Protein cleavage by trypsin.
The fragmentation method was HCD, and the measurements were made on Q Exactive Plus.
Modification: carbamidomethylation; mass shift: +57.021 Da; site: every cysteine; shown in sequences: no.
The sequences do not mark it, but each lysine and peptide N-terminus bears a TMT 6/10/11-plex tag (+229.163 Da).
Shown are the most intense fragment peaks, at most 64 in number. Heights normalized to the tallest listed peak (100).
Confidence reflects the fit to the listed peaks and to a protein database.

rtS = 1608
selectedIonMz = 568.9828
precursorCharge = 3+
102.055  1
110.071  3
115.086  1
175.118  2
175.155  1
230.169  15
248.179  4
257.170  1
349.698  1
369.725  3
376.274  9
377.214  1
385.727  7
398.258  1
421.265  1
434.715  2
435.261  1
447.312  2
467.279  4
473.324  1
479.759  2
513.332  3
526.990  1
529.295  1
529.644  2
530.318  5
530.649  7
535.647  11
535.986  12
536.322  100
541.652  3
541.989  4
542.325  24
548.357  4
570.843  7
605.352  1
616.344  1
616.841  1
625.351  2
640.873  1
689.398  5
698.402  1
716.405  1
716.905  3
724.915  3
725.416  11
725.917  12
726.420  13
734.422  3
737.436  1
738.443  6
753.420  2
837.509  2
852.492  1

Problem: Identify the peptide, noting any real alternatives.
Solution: PAS(+79.97)FRVPQHK [0.99]

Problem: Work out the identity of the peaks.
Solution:
  110.071 Imm-H
  230.169 tag ion
  257.170 y2++
  369.725 y4++
  376.274 y1
  385.727 b5-H3PO4++
  398.258 b2
  434.715 b5++
  435.261 b6-H3PO4++
  467.279 b3-H3PO4
  513.332 y2
  536.322 precursor-H3PO4+++
  570.843 y7++
  605.352 y8-H3PO4++
  616.344 b9-H3PO4++
  616.841 b9-H3PO4++ M+1
  640.873 y9-H3PO4++
  738.443 y4
  837.509 y5

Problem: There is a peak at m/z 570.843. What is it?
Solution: You are looking at y7++ at m/z 570.843, which corresponds to the last 7 residues (FRVPQHK), charge 2+.

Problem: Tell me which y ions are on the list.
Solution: y1, y2, y4, y5 and y7.